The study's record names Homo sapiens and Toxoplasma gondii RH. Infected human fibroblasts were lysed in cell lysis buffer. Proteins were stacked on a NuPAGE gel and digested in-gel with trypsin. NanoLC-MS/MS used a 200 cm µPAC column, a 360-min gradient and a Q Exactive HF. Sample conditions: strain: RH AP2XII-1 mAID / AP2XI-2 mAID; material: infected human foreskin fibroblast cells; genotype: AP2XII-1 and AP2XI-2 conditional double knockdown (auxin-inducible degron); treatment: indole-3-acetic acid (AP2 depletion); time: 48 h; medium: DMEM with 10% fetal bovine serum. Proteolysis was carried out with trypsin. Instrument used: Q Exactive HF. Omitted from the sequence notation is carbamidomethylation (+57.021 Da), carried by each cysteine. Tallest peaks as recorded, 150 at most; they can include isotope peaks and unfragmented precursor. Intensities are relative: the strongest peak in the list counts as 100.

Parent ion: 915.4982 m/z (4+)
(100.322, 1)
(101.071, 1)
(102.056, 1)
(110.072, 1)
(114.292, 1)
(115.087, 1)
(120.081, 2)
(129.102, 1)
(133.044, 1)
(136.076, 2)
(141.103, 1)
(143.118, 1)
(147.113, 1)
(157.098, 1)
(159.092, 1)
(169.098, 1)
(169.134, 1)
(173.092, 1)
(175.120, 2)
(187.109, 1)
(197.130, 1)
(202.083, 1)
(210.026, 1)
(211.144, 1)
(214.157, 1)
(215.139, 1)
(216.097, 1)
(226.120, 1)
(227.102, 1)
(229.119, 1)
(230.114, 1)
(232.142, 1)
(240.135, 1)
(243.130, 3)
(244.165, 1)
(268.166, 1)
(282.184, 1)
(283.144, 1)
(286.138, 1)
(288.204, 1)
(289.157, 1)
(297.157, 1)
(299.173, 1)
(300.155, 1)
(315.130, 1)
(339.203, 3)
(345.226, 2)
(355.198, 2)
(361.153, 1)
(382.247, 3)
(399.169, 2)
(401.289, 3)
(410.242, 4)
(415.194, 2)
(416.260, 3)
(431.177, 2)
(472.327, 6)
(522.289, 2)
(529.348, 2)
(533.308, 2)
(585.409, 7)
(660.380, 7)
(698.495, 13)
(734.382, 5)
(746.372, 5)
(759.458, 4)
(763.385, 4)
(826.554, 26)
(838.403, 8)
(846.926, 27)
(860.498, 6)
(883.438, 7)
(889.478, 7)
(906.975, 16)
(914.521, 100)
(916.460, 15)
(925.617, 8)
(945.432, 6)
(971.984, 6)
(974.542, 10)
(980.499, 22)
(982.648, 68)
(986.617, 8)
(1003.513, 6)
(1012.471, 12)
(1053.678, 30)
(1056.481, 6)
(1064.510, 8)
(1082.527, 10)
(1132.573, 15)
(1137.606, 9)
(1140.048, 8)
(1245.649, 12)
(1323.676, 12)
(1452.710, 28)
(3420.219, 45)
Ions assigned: 101.071 = immonium Q; 102.056 = immonium E; 120.081 = immonium F; 129.102 = int(GV-CO); 141.103 = a2; 157.098 = int(GV); 169.098 = b2; 169.134 = int(PV-CO); 175.120 = y1; 197.130 = int(PV); 202.083 = int(SN); 211.144 = int(PL); 216.097 = int(SAG); 226.120 = int(PQ); 230.114 = int(QT); 268.166 = int(PLG); 282.184 = b3; 288.204 = y2; 297.157 = int(APQ); 339.203 = b4; 382.247 = a5; 401.289 = y3; 410.242 = b5; 472.327 = y4; 585.409 = y5; 698.495 = y6; 826.554 = y7; 838.403 = b9; 925.617 = y8; 971.984 = b20-NH3^2+; 980.499 = b20^2+; 982.648 = y9; 1053.678 = y10
Candidates:
  APLGAPSEDFAPQTRPPVAGISSASNSAGVQLLALLR, probability 90%
Mods: none | Theoretical neutral mass: 3657.9479 Da | Explained intensity: 34% | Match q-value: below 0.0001 | Source protein: Uncharacterized protein (TGRH88_021980, A0A7J6KGH5) | Protein positions: 52-88 | Neutral mass: 3657.964 Da